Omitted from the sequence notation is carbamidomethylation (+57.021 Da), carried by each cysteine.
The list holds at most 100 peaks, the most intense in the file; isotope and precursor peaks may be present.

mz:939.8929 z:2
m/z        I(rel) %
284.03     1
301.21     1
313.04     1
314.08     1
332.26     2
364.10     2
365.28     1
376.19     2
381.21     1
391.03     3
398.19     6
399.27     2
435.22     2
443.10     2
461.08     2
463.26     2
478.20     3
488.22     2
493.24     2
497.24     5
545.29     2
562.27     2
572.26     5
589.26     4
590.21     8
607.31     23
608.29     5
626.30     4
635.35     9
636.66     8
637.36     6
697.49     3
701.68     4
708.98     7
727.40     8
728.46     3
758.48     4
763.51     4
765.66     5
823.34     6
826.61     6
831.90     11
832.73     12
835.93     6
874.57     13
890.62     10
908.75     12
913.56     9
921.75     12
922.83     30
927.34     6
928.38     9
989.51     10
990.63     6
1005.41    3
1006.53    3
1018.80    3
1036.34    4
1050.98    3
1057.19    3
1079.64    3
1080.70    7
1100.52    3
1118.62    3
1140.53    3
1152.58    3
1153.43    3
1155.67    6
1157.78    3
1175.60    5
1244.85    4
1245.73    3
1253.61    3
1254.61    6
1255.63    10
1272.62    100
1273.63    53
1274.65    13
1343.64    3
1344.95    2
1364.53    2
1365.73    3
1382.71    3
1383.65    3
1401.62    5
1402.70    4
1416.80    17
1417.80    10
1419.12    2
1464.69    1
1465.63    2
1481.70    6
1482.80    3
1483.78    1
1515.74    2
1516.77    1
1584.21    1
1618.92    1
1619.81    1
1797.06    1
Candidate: SEFNEPGEDFTEVHQN (99%)
Modified residues: none | Molecular formula: C80H111N21O32 | Share of listed intensity explained: 51% | Bonds covered: 12 of 15 | Peptide ends: one end was not made by the enzyme | Residues the ladder does not order: S1-E2, H14-N16
Peak labels:
398.19,y3+
399.27,y3+ iso1
478.20,b4+
497.24,y4+
589.26,b5-H2O+
590.21,b5-NH3+
607.31,b5+
626.30,y5+
727.40,y6+
728.46,y6+ iso1
758.48,y13++
831.90,y14++
874.57,y7+
989.51,y8+
990.63,y8+ iso1
1005.41,b9+
1006.53,b9+ iso1
1100.52,y9-H2O+
1118.62,y9+
1152.58,b10+
1175.60,y10+
1253.61,b11+
1254.61,y11-H2O+
1255.63,y11-NH3+
1272.62,y11+
1273.63,y11+ iso1
1382.71,b12+
1383.65,y12-H2O+
1401.62,y12+
1402.70,y12+ iso1
1464.69,b13-NH3+
1481.70,b13+
1482.80,b13+ iso1

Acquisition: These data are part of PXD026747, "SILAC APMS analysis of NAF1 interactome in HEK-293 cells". The sample was taken from Homo sapiens. Digestion of the proteins employed trypsin. Run on LTQ Orbitrap Elite. Fragment tolerance: 0.5 m/z.